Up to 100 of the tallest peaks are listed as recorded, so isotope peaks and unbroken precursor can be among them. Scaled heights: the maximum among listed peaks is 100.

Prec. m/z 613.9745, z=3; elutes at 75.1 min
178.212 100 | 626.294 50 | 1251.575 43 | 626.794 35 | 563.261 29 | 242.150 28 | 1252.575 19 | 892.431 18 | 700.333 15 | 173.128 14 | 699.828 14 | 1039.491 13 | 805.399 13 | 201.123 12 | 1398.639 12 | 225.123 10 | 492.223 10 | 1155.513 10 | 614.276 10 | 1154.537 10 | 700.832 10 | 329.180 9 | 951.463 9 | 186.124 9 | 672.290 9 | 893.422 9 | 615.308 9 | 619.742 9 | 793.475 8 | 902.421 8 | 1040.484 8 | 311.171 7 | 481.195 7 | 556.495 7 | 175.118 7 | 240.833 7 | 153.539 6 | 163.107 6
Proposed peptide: LQSIFPDFSK(gg)AGMER
Confidence in the match: 0.99
Calculated mass: 1838.8985 Da
Intensity explained: 62%
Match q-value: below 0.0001
Taxon: Homo sapiens
Order not fixed by the main ion series: L1-Q2, G12-E14
Ions assigned:
- int. SI-CO, 173.13
- y_1, 175.12
- int. SI, 201.12
- b_2-NH3, 225.12
- b_2, 242.15
- b_3-H2O, 311.17
- b_3, 329.18
- y_4, 492.22
- y_5, 563.26
- y_10(2+), 626.29
- y_10(2+)+i, 626.79
- y_11(2+), 699.83
- y_11(2+)+i, 700.33
- y_11(2+)+2i, 700.83
- y_6, 805.40
- y_7, 892.43
- y_8, 1039.49
- y_9, 1154.54
- y_10, 1251.58
- y_10+i, 1252.58
- y_11, 1398.64

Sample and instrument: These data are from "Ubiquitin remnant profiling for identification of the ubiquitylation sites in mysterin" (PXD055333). Sampled organism(s): Homo sapiens. Sample details: strain: HEK293T; material: cells; genotype: mysterin ATPase mutant (K2426A/K2775A) overexpression; extract: K-ε-GG ubiquitin remnant peptide enrichment. Digested with trypsin. The mass spectrometer used was Orbitrap Fusion Lumos, with HCD as the fragmentation method.